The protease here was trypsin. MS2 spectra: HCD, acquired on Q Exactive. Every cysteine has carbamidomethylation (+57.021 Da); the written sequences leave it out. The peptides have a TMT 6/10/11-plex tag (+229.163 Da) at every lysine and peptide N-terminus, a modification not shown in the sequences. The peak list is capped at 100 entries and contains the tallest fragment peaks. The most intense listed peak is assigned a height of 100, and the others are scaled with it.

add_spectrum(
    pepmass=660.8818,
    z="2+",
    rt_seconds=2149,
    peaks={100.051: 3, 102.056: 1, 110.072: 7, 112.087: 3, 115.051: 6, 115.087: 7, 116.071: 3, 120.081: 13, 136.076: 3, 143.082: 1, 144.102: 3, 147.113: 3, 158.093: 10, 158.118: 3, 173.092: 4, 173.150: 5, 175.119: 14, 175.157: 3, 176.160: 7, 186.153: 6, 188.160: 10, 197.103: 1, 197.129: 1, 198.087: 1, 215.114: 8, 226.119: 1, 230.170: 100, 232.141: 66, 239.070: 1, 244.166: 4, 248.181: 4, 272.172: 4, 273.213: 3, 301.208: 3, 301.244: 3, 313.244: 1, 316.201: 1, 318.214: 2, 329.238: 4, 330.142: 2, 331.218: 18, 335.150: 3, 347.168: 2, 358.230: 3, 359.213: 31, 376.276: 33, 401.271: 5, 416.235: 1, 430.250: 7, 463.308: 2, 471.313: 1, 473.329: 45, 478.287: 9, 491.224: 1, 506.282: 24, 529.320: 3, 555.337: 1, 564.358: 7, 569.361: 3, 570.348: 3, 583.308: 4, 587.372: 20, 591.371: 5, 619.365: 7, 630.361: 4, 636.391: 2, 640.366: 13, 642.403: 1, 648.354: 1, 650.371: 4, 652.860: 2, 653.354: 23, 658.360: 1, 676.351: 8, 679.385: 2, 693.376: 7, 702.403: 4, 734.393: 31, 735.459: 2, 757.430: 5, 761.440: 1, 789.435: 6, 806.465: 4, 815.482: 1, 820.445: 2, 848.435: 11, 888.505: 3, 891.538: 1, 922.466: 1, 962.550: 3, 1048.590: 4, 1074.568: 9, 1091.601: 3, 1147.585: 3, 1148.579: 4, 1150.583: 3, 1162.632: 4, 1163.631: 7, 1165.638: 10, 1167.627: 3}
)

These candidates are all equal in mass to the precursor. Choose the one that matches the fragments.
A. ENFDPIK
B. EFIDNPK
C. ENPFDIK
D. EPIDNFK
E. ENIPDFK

The answer is B, EFIDNPK.

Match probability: 0.99
Labelled peaks:
102.06	imm E
120.08	imm F
230.17	cleaved tag
331.22	a1
359.21	b1
376.28	y1
473.33	y2
478.29	a2
506.28	b2
569.36	y3-18
570.35	y3-17
587.37	y3
591.37	a3
619.37	b3
702.40	y4
734.39	b4
815.48	y5
820.45	a5
848.44	b5
962.55	y6